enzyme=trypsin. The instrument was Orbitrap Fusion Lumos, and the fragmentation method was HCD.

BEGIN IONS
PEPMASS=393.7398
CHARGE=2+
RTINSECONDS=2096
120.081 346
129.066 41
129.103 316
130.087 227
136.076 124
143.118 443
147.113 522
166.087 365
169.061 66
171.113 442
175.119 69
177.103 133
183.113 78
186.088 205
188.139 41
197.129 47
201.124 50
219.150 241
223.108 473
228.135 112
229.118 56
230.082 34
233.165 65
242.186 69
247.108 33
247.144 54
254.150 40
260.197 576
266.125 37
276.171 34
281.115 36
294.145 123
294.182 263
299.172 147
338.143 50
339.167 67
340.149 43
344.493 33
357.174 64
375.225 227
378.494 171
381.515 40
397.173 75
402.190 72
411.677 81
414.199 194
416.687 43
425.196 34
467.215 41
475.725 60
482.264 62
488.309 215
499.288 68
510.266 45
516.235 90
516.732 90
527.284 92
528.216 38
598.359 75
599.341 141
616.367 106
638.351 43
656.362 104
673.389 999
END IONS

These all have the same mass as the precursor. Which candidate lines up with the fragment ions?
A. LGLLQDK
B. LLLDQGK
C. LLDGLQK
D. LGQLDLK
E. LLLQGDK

Candidate D, LGQLDLK. How many b and y ions match? 4 for A, 2 for B, 2 for C, 9 for D and 2 for E.

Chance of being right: 0.99
What each peak is:
- 147.11: y1 +K
- 260.20: y2 +L
- 375.23: y3 +D
- 488.31: y4 +L
- 616.37: y5 +Q
- 673.39: y6 +G
- 171.11: b2 +LG
- 299.17: b3 +Q
- 527.28: b5 +LD
- 129.10: y1-H2O
- 130.09: y1-NH3
- 242.19: y2-H2O
- 598.36: y5-H2O
- 599.34: y5-NH3
- 656.36: y6-NH3
- 143.12: a2
- 499.29: a5
- 186.09: internal GQ
- 201.12: internal LD-CO
- 229.12: internal LD
- 414.20: internal GQLD